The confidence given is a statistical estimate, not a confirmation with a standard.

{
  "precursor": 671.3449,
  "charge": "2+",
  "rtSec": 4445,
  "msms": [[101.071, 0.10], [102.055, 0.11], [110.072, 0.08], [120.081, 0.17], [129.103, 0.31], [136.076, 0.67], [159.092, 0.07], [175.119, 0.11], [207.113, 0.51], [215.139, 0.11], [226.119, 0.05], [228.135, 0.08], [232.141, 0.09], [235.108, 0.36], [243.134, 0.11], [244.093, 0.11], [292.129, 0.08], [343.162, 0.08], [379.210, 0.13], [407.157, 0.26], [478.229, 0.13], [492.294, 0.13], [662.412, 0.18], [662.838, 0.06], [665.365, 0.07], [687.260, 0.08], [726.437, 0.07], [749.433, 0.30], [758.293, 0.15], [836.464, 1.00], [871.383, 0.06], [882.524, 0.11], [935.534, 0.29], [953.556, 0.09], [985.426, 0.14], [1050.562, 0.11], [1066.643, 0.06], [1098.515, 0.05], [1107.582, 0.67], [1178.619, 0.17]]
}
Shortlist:
  YAGDVSSGIIFGR: high, 99%
PTMs: none | Theoretical neutral mass: 1340.6725 Da | Share of listed intensity explained: 71% | Observed mass: 1340.675 Da
Peak labels: 120.081 = immonium F; 136.076 = immonium Y; 175.119 = y1; 207.113 = a2; 232.141 = y2; 235.108 = b2; 244.093 = int(AGD); 292.129 = b3; 343.162 = int(AGDV); 379.210 = y3; 407.157 = b4; 492.294 = y4; 662.838 = prec-NH3++; 749.433 = y7; 836.464 = y8; 935.534 = y9; 1050.562 = y10; 1107.582 = y11; 1178.619 = y12

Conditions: Metaproteomic survey of 17 fermented foods, each analysed in triplicate, to measure how much microbial protein contributes to the food proteome. This subset holds three tempeh runs. Protease for the digest: trypsin. Fragmentation: HCD; instrument: Orbitrap Exploris 480.